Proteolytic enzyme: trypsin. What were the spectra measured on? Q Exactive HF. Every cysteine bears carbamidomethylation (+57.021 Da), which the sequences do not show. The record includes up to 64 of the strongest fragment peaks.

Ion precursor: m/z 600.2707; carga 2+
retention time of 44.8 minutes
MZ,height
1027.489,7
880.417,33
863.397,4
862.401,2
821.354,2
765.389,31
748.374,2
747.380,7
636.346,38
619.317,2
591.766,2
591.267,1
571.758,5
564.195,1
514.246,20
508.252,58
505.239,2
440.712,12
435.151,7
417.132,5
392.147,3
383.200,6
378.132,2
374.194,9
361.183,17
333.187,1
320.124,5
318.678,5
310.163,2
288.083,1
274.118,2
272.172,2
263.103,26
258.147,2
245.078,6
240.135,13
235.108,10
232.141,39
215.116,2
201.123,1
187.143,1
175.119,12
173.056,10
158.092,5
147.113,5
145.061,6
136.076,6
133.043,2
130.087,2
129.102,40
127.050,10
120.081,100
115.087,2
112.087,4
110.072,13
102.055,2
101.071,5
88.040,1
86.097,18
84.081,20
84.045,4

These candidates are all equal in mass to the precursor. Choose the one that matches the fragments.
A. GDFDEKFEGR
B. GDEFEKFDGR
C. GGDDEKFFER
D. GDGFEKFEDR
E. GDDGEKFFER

Choice A (GDFDEKFEGR). Per candidate, the matched b and y ions number 17 for A, 6 for B, 2 for C, 5 for D and 6 for E.

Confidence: almost certain, 99%
Labelled peaks: 175.12 y1, 232.14 y2, 361.18 y3, 508.25 y4, 636.35 y5, 318.68 y5(2+), 765.39 y6, 383.20 y6(2+), 880.42 y7, 440.71 y7(2+), 1027.49 y8, 514.25 y8(2+), 571.76 y9(2+), 173.06 b2, 320.12 b3, 435.15 b4, 564.20 b5, 158.09 y1-17, 215.12 y2-17, 619.32 y5-17, 310.16 y5-17(2+), 747.38 y6-18, 374.19 y6-18(2+), 862.40 y7-18, 863.40 y7-17, 505.24 y8-18(2+), 821.35 b7-18, 145.06 a2, 591.27 p-18(2+), 235.11 DF-28 internal, 240.14 EK-18 internal, 245.08 DE internal, 258.15 EK internal, 263.10 DF internal, 378.13 DFD internal, 392.15 FDE internal, 84.05 imm(E-18), 84.08 imm(K-17), 88.04 imm(D), 102.06 imm(E), 112.09 imm(R-17), 120.08 imm(F)